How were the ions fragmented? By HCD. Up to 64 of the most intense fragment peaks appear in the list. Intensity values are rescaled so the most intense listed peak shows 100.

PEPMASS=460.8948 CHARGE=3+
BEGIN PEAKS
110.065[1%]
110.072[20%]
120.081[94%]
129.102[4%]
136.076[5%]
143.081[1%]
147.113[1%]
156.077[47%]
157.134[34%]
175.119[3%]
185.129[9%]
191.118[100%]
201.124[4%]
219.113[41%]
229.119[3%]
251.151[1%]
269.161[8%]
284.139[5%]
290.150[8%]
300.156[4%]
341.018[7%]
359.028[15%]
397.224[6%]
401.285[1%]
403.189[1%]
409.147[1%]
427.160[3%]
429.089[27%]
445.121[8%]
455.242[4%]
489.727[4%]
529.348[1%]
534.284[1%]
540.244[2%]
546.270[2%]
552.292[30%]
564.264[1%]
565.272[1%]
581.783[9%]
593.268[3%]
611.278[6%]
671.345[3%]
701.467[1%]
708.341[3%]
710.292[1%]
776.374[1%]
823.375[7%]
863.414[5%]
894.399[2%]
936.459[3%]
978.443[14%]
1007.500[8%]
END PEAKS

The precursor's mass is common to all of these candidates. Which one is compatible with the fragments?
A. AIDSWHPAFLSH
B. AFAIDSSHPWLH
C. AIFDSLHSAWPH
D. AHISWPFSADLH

Result: B, AFAIDSSHPWLH. Totals of matched b and y ions: 4 for A, 11 for B, 2 for C and 2 for D.

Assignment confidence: 0.99
Ion assignments: 156.08 -> y1, 269.16 -> y2, 455.24 -> y3, 552.29 -> y4, 863.41 -> y7, 978.44 -> y8, 489.73 -> y8^2, 546.27 -> y9^2, 581.78 -> y10^2, 219.11 -> b2, 290.15 -> b3, 251.15 -> y2-H2O, 534.28 -> y4-H2O, 191.12 -> a2, 157.13 -> int AI-CO, 185.13 -> int AI, 201.12 -> int ID-CO, 229.12 -> int ID, 284.14 -> int PW, 300.16 -> int AID, 397.22 -> int PWL, 427.16 -> int DSSH, 110.07 -> Imm-H, 120.08 -> Imm-F